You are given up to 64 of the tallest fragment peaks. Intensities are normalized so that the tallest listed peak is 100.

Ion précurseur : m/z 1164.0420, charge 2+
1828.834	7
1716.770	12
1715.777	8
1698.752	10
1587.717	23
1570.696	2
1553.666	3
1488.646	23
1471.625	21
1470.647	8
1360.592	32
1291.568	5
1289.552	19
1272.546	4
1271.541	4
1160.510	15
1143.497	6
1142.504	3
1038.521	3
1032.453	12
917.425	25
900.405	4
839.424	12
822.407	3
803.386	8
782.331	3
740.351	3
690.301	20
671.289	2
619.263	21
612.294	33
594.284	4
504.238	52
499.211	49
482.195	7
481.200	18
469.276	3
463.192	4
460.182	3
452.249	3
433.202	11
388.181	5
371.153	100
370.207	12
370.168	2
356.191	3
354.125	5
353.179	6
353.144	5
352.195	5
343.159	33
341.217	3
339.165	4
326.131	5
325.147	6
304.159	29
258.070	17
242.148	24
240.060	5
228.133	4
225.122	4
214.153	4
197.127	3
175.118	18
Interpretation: (+27.99)-NDLQLQVQAEQDNLADAEER
Certainty: probable
Could also be: -
Chemical formula: C94H151N29O40 | Monoisotopic mass: 2326.0673 Da | Mass error: +0.9 ppm | Share of listed intensity explained: 89% | Backbone bonds with an ion: 18 of 19 | Order not fixed by the main ion series: N1-D2
Peak labels:
- 371.15: b3
- 504.24: y4
- 499.21: b4
- 612.29: b5
- 343.16: a3
- 1360.59: y12
- 304.16: y2
- 917.43: y8
- 242.15: int(LQ)
- 1488.65: y13
- 1587.72: y14
- 619.26: y5
- 1471.63: y13-NH3
- 690.30: y6
- 1289.55: y11
- 481.20: b4-H2O
- 175.12: y1
- 258.07: b2
- 1160.51: y10
- 839.42: b7
- 370.21: int(QLQ)
- 1716.77: y15 iso1
- 1032.45: y9
- 433.20: y3
- 1698.75: y15-NH3
- 1715.78: y15
- 1470.65: y13-H2O
- 803.39: y7
- 240.06: b2-H2O
- 353.14: b3-H2O
- 354.13: b3-NH3
- 228.13: int(QV)
- 1272.55: y11-H2O iso1
- 214.15: int(LQ-CO)
- 1271.54: y11-H2O
- 900.41: y8-NH3
- 594.28: b5-H2O
- 740.35: b6
- 1142.50: y10-H2O
- 469.28: int(QLQV)
- 341.22: int(LQV)
- 1038.52: b9
- 356.19: int(QVQ)
- 1570.70: y14-NH3

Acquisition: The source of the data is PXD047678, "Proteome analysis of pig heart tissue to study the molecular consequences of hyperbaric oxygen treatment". The sample analysed here came from Sus scrofa domesticus. Sample conditions: material: heart tissue (left ventricle); treatment: control (normobaric ventilation); extract: Triton X-100 soluble supernatant. The proteins had been digested by trypsin. Instrument = Q Exactive; fragmentation = HCD.